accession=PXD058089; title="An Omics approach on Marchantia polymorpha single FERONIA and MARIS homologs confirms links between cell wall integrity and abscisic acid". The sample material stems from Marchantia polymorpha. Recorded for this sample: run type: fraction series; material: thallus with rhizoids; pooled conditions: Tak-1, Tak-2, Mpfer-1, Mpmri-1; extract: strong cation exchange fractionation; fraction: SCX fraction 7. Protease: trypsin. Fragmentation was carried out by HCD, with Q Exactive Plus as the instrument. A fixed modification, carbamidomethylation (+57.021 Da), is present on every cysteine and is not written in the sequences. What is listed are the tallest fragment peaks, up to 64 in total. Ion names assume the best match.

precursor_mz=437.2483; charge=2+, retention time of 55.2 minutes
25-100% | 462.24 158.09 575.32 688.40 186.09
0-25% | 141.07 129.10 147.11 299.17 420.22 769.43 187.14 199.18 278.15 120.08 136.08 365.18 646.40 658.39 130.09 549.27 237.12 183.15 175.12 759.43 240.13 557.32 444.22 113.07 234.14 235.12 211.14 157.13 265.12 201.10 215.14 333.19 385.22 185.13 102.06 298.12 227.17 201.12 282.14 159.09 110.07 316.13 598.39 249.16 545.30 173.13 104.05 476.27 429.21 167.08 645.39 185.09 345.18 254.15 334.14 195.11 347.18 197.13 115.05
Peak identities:
y1	147.11
y2	278.15
y3	365.18
y4	462.24
y5	575.32
y6	688.40
y7	759.43
b2	186.09
b3	299.17
y1-18	129.10
y1-17	130.09
y3-18	347.18
y4-18	444.22
b3-17	282.14
a2	158.09
AL-28 internal	157.13
PS-18 internal	167.08
LP-28 internal	183.15
PS internal	185.09
AL internal	185.13
LL-28 internal	199.18
LP internal	211.14
LL internal	227.17
PSM-18 internal	298.12
PSM internal	316.13
LPSM internal	429.21
Imm-M	104.05
Sequence: NALLPSMK
Match confidence: 99%
Mass error: +3.5 ppm
Intensity explained: 62%
Backbone bonds with an ion: 7 of 7
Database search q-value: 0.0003
Observed mass: 872.482 Da
Residues the ladder does not order: none